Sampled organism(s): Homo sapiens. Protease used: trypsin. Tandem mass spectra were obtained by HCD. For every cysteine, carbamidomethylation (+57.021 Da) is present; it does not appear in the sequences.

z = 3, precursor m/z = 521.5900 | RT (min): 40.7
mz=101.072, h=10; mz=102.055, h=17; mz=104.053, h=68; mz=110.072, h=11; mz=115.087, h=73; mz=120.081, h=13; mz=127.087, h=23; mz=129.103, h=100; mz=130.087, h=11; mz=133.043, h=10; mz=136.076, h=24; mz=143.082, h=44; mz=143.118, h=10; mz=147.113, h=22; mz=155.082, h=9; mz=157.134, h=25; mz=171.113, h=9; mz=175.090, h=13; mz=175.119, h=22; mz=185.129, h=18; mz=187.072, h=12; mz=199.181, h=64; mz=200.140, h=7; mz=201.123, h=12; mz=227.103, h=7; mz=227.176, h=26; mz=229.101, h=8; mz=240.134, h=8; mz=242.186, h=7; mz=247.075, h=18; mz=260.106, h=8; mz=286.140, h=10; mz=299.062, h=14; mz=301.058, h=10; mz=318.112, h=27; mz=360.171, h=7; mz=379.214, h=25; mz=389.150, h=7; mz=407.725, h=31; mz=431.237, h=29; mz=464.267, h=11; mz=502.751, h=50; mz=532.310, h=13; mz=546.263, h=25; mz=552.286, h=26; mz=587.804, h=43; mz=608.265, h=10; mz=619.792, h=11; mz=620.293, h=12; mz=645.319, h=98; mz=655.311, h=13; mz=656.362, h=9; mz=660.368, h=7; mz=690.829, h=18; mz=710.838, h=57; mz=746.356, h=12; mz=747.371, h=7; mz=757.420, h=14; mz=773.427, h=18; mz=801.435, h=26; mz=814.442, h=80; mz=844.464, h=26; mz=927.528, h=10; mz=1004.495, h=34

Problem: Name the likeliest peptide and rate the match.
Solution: {"AAMDAVCAKVDAANR": "90%"}

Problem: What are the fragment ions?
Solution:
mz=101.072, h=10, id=none; mz=102.055, h=17, id=none; mz=104.053, h=68, id=immonium M; mz=110.072, h=11, id=none; mz=115.087, h=73, id=a2; mz=120.081, h=13, id=none; mz=127.087, h=23, id=none; mz=129.103, h=100, id=none; mz=130.087, h=11, id=none; mz=133.043, h=10, id=immonium C(cam); mz=136.076, h=24, id=none; mz=143.082, h=44, id=b2; mz=143.118, h=10, id=internal AV-CO; mz=147.113, h=22, id=none; mz=155.082, h=9, id=none; mz=157.134, h=25, id=none; mz=171.113, h=9, id=internal AV; mz=175.090, h=13, id=none; mz=175.119, h=22, id=y1; mz=185.129, h=18, id=none; mz=187.072, h=12, id=internal DA; mz=199.181, h=64, id=none; mz=200.140, h=7, id=internal AK; mz=201.123, h=12, id=none; mz=227.103, h=7, id=none; mz=227.176, h=26, id=none; mz=229.101, h=8, id=none; mz=240.134, h=8, id=none; mz=242.186, h=7, id=none; mz=247.075, h=18, id=internal MD; mz=260.106, h=8, id=internal VC; mz=286.140, h=10, id=internal DAV; mz=299.062, h=14, id=none; mz=301.058, h=10, id=none; mz=318.112, h=27, id=internal AMD; mz=360.171, h=7, id=internal CAK; mz=379.214, h=25, id=none; mz=389.150, h=7, id=b4; mz=407.725, h=31, id=none; mz=431.237, h=29, id=y4; mz=464.267, h=11, id=none; mz=502.751, h=50, id=y9(2+); mz=532.310, h=13, id=none; mz=546.263, h=25, id=y5; mz=552.286, h=26, id=y10(2+); mz=587.804, h=43, id=y11(2+); mz=608.265, h=10, id=none; mz=619.792, h=11, id=none; mz=620.293, h=12, id=none; mz=645.319, h=98, id=none; mz=655.311, h=13, id=none; mz=656.362, h=9, id=none; mz=660.368, h=7, id=none; mz=690.829, h=18, id=none; mz=710.838, h=57, id=y13(2+); mz=746.356, h=12, id=y14(2+); mz=747.371, h=7, id=none; mz=757.420, h=14, id=none; mz=773.427, h=18, id=y7; mz=801.435, h=26, id=none; mz=814.442, h=80, id=none; mz=844.464, h=26, id=y8; mz=927.528, h=10, id=none; mz=1004.495, h=34, id=y9

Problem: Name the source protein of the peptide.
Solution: N-alpha-acetyltransferase 40 (NAA40, Q86UY6), residues 20 to 34.